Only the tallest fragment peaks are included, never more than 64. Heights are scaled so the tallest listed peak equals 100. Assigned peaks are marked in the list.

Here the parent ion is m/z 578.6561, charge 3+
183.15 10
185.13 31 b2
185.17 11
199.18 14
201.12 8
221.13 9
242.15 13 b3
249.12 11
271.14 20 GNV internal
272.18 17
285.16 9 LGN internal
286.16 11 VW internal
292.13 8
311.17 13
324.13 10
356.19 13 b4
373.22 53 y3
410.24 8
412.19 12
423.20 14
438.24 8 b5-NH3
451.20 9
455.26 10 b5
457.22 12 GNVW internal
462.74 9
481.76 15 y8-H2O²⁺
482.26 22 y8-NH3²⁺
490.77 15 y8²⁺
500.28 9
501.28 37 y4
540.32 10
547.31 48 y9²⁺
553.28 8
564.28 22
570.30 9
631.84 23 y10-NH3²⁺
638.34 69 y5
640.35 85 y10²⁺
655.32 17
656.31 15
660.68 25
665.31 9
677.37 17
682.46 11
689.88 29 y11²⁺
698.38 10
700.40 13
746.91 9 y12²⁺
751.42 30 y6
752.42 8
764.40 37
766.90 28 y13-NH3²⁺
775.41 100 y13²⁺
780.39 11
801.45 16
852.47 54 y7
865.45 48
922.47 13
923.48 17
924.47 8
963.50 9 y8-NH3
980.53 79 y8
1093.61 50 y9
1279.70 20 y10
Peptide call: ALGNVWLQTLHQPTR (prob. 0.99)
Mods: none
Elemental formula: C78H124N24O21
Calculated mass: 1732.9373 Da
Explained intensity: 64%
Bond coverage: 11 of 14
Source protein: RNA polymerase-associated protein CTR9 homolog (CTR9, Q6PD62)
Residues the ladder does not order: A1-L2, P13-R15

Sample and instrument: The analysed material came from Homo sapiens. Experimental condition: run type: fraction series; material: cell lysate tryptic digest; method: 2D SCX-RP UHPLC-MS/MS, long gradients; fraction: SCX 500 mM salt step. Fragmented by HCD.